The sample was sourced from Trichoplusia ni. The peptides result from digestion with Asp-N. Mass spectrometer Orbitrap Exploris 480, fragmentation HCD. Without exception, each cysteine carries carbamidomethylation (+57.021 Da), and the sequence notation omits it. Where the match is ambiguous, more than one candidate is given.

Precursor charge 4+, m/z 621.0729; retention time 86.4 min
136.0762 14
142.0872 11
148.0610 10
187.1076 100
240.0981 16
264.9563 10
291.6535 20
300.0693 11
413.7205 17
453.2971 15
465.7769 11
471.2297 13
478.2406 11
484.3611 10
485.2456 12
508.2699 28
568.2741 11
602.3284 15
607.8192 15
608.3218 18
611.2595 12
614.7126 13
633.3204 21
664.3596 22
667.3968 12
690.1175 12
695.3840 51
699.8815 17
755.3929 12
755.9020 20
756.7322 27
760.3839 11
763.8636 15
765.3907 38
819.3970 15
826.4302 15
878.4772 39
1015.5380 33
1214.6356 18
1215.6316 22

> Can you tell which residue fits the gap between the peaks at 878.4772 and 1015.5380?
Measured gap 137.0608 versus residue mass 137.0589: a match to histidine (H).

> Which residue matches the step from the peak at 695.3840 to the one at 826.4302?
Spacing 131.0462 -> methionine (M), residue mass 131.0405.

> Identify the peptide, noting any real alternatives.
* DVNRPIMEQAIAQHLYRQGLE (99%)

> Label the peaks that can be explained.
ion	m/z
y1	148.0610
y5	602.3284
y6	765.3907
y7	878.4772
y8	1015.5380
y8^2	508.2699
y10	1214.6356
y10^2	607.8192
y11^2	664.3596
y12^2	699.8815
b4	485.2456
b5^2	291.6535
b6	695.3840
b7	826.4302
b7^2	413.7205
b8^2	478.2406
y13-17^2	755.3929
a2	187.1076
int PIME	471.2297
imm(Y)	136.0762
y10^2 iso1	608.3218
y10 iso1	1215.6316

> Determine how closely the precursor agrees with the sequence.
We calculate m/z 621.0721, so the error is +1.2 ppm.